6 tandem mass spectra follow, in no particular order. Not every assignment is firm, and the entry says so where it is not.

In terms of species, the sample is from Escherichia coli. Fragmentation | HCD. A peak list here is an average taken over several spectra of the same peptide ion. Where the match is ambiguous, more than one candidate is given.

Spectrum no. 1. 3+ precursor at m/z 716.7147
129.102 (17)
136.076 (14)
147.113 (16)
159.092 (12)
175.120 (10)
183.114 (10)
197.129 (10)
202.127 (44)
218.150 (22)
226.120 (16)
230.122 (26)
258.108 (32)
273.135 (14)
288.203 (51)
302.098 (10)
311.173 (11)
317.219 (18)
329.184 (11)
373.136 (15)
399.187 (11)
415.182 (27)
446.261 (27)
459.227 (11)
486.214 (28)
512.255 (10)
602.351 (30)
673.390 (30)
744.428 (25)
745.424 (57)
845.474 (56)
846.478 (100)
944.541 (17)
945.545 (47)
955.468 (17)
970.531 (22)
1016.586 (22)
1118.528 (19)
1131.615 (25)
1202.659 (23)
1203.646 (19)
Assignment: FGSIGTRDIADAVTAAGVEVAK, strong
Peak labels: 147.113 -> y1, 218.150 -> y2, 317.219 -> y3, 446.261 -> y4, 602.351 -> y6, 673.390 -> y7, 744.428 -> y8, 845.474 -> y9, 944.541 -> y10, 129.102 -> y1-H2O, 258.108 -> internal ADA, 415.182 -> internal DIAD

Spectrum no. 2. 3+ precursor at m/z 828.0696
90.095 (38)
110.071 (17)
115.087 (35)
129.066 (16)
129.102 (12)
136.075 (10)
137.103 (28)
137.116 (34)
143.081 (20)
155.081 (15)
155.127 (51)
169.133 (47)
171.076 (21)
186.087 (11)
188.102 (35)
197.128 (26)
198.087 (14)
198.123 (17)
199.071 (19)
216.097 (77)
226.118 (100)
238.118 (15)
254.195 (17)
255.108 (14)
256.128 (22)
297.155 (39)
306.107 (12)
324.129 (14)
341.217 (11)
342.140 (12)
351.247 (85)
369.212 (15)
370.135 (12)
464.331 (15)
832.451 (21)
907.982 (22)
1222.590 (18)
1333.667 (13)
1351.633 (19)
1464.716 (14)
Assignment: NTGNPQ[Deamidated]APGTLIGASR[Deamidated]DEDELPVK[Deamidated], very weak / NTGN[Deamidated]PQAPGTLIGASR[Deamidated]DEDELPVK[Deamidated], very weak / NTGN[Deamidated]PQ[Deamidated]APGTLIGASRDEDELPVK[Deamidated], very weak
The site of the modification is ambiguous.
Peak labels, taking the likeliest candidate: 216.097 -> b2, 1222.590 -> b13, 198.087 -> b2-H2O, 199.071 -> b2-NH3, 255.108 -> b3-H2O, 370.135 -> b4-NH3, 188.102 -> a2

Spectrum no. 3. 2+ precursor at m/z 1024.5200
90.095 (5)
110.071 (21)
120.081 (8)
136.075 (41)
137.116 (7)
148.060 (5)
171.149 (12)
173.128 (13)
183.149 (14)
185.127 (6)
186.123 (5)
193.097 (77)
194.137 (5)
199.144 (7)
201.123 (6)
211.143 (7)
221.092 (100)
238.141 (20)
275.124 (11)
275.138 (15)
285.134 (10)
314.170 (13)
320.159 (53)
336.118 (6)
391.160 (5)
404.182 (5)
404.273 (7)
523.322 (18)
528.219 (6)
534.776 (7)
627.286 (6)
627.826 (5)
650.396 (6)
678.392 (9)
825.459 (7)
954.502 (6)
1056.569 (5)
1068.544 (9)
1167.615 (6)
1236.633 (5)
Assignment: GYVVDPLGK[Label:13C(6)15N(2)]HHFENVSIE, weak
Peak labels: 148.060 -> y1, 221.092 -> b2, 320.159 -> b3, 1056.569 -> b10-H2O, 193.097 -> a2, 171.149 -> internal VV-CO, 173.128 -> internal SI-CO, 183.149 -> internal PL-CO, 194.137 -> internal GK[Label:13C(6)15N(2)], 199.144 -> internal VV, 201.123 -> internal SI, 211.143 -> internal PL, 275.124 -> internal HH, 285.134 -> internal HF, 314.170 -> internal VVD, 391.160 -> internal FEN, 404.273 -> internal PLGK[Label:13C(6)15N(2)], 528.219 -> internal HFEN, 678.392 -> internal PLGK[Label:13C(6)15N(2)]HH, 110.071 -> imm. H, 120.081 -> imm. F, 136.075 -> imm. Y

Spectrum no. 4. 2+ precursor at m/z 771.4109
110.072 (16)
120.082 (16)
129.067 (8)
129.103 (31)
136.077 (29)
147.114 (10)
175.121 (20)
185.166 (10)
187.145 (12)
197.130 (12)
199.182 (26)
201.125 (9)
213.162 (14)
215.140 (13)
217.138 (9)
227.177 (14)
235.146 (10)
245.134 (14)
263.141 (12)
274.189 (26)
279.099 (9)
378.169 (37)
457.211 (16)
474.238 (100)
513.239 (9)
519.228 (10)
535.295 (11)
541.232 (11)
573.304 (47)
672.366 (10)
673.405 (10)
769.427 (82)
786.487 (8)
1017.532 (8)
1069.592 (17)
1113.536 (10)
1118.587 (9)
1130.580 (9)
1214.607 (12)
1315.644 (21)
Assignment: MLVEPHIGEFLTR, strong
Peak labels: 175.121 -> y1, 1069.592 -> y9, 535.295 -> y9(2+), 245.134 -> b2, 217.138 -> a2, 110.072 -> imm. H, 120.082 -> imm. F

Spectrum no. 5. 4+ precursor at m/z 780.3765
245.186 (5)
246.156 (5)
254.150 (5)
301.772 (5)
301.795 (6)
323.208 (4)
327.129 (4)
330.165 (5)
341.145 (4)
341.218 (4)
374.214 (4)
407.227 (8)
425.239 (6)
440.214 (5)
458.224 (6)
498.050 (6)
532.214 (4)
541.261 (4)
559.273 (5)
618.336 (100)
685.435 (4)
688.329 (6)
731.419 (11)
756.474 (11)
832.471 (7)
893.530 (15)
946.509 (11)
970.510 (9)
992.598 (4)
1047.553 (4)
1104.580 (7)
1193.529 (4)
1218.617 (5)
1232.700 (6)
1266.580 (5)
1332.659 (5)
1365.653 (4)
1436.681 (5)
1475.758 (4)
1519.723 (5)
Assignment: TGT[Phospho]ALALDGASFSAQTTLNNGTNTIPFQAR, very weak / T[Phospho]GTALALDGASFSAQTTLNNGTNTIPFQAR, very weak / TGTALALDGAS[Phospho]FSAQTTLNNGTNTIPFQAR, very weak / TGTALALDGASFSAQT[Phospho]TLNNGTNTIPFQAR, very weak
The site of the modification is ambiguous.
Peak labels, taking the likeliest candidate: 246.156 -> y2, 374.214 -> y3, 618.336 -> y5, 731.419 -> y6, 832.471 -> y7, 946.509 -> y8, 1047.553 -> y9, 1104.580 -> y10, 1218.617 -> y11, 1332.659 -> y12

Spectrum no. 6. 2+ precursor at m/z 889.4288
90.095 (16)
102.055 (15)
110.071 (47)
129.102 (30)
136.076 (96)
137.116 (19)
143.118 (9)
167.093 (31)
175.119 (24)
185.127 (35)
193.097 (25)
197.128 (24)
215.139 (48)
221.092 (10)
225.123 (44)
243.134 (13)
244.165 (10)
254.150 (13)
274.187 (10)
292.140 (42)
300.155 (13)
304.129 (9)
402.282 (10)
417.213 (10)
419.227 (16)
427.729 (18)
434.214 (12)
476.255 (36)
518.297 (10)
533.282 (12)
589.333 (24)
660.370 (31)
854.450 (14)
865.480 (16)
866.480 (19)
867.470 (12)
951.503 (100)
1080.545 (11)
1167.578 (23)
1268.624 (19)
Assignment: ELGYTSEPH[Carbamidomethyl]AAVAYR[Carbamidomethyl], weak / ELGYTSE[Carbamidomethyl]PHAAVAYR[Carbamidomethyl], very weak
The site of the modification is ambiguous.
Peak labels, taking the likeliest candidate: 243.134 -> b2, 300.155 -> b3, 225.123 -> b2-H2O, 102.055 -> a1, 215.139 -> a2, 434.214 -> internal PH[Carbamidomethyl]AA, 533.282 -> internal PH[Carbamidomethyl]AAV, 110.071 -> imm. H, 136.076 -> imm. Y